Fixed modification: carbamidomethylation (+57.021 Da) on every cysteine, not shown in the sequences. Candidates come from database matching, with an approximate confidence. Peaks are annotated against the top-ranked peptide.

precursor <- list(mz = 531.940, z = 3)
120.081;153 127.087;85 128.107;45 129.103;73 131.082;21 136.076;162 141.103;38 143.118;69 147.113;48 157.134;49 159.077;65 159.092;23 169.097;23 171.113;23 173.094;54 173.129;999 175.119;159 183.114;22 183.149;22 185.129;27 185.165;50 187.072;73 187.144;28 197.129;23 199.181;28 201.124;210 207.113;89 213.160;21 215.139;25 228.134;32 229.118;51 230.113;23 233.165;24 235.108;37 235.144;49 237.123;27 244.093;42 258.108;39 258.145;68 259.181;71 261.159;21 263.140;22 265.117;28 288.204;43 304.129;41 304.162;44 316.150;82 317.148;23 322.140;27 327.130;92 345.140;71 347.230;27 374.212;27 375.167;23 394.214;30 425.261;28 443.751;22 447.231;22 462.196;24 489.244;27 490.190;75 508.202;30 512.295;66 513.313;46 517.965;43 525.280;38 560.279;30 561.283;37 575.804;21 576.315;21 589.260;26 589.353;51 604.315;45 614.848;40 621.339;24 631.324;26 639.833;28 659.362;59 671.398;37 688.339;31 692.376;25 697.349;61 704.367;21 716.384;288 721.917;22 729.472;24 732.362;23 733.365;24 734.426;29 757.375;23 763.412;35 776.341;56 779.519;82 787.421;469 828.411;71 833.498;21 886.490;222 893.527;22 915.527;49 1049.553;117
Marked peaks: {"y1": 175.12, "y2": 288.20, "y3": 425.26, "y4": 512.30, "y5": 659.36, "y6": 716.38, "y7": 787.42, "y7 2+": 394.21, "y8": 886.49, "y8 2+": 443.75, "y9": 1049.55, "y9 2+": 525.28, "y10 2+": 575.80, "y11 2+": 604.32, "y12 2+": 639.83, "y13 2+": 697.35, "b2": 201.12, "b3": 316.15, "y12-NH3 2+": 631.32, "y13-H2O 2+": 688.34, "b2-H2O": 183.11, "a2": 173.13, "int(GT-CO)": 131.08, "int(VA-CO)": 143.12, "int(GT)": 159.08, "int(VA)": 171.11, "int(DA)": 187.07, "int(FS-CO)": 207.11, "int(VAG)": 228.13, "int(ID)": 229.12, "int(AGT)": 230.11, "int(FS)": 235.11, "int(YV-CO)": 235.14, "int(TY-CO)": 237.12, "int(DAG)": 244.09, "int(YV)": 263.14, "int(TY)": 265.12, "int(GTY-H2O)": 304.13, "int(GTY)": 322.14, "int(DAGT)": 345.14, "immonium F": 120.08, "immonium Y": 136.08}
Peptide matches:
1. SIDAGTYVAGFSHLR - 99%
Mods: none
Chemical formula: C71H108N20O22
Calculated monoisotopic mass: 1592.7947 Da
Intensity explained: 66%
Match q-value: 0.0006
Precursor neutral mass: 1592.798 Da
Cleavage: one end was not made by the enzyme

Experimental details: Conditions of this sample: organism: Synechococcus; treatment: cyanophage infection. Digestion of the proteins employed trypsin. Recorded with HCD fragmentation (instrument: Q Exactive).